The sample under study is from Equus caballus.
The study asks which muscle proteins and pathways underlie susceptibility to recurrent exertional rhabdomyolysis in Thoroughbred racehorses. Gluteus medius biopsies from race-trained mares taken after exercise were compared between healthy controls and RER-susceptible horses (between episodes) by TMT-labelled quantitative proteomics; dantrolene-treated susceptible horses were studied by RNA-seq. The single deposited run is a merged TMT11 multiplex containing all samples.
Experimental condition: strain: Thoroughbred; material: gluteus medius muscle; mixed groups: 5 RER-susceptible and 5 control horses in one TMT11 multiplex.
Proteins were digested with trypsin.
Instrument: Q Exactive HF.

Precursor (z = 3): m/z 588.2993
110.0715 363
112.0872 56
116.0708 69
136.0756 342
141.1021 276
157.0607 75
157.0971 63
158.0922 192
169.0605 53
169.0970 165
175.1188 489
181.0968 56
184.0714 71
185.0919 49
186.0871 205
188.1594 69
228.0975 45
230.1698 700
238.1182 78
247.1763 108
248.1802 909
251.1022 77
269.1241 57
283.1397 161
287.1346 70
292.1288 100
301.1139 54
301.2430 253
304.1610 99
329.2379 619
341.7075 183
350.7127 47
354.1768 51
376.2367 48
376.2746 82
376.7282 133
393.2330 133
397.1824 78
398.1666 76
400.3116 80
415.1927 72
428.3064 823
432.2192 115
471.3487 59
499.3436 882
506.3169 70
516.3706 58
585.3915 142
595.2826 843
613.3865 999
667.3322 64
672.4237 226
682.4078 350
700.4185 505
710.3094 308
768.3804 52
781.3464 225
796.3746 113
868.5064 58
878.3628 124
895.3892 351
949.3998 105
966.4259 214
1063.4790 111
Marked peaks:
175.1188: y1
304.1610: y2
432.2192: y3
595.2826: y4
710.3094: y5
781.3464: y6
895.3892: y7
966.4259: y8
1063.4790: y9
329.2379: b1
428.3064: b2
499.3436: b3
613.3865: b4
700.4185: b5
868.5064: b7
158.0922: y1-NH3
287.1346: y2-NH3
415.1927: y3-NH3
878.3628: y7-NH3
949.3998: y8-NH3
682.4078: b5-H2O
301.2430: a1
400.3116: a2
471.3487: a3
585.3915: a4
672.4237: a5
141.1021: PA-CO internal
157.0971: SP-CO internal
169.0970: PA internal
185.0919: SP internal
186.0871: AN internal
283.1397: PAN internal
292.1288: YQ internal
301.1139: NAD internal
354.1768: PANA internal
112.0872: imm. R-NH3
136.0756: imm. Y
230.1698: whole tag
Plausible peptides: {"[+229.1629]-VVANSPANADYQER": "high, 99%"}
Modified residues: a TMT 6/10/11-plex tag on the N-terminus
Elemental formula: C72[13C]4H120N21[15N]O26
Monoisotopic mass: 1761.8849 Da
Error: -5.0 ppm
Cleavages seen: 13 of 13
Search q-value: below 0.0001
From protein: LIM domain binding 3 (LDB3, F6QY18)
Neutral mass: 1761.876 Da
Residues whose order the peaks leave open: none